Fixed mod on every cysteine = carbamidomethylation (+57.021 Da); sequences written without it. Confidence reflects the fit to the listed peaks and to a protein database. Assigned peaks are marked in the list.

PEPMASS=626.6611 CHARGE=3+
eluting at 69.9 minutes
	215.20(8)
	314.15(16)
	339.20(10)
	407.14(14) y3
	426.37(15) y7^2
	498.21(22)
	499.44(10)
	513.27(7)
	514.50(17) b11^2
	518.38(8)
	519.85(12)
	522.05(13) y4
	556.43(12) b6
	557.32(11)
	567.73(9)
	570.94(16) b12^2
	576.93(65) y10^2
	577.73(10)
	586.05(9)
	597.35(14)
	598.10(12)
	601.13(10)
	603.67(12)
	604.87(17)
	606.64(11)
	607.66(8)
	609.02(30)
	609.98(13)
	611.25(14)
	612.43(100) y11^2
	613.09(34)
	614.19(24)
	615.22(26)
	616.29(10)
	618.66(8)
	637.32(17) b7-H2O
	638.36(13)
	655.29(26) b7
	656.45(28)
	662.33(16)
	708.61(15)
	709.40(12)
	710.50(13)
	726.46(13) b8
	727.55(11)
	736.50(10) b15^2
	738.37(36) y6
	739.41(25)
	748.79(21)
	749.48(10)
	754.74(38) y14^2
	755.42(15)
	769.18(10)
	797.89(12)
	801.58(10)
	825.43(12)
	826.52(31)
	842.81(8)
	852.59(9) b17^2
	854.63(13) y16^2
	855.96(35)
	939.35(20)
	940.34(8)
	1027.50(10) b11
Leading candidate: GITVNAVAPGFIDTDMTR
ID confidence: 0.99
Elemental formula: C81H132N22O27S
Precursor mass error: +13.9 ppm
Cleavages seen: 10 of 17
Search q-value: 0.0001

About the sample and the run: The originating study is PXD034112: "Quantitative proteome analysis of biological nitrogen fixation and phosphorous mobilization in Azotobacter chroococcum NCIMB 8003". Cleavage enzyme: trypsin. Which instrument and fragmentation? Orbitrap Fusion and CID. Fragments were measured at unit resolution, so match them within 0.5 m/z.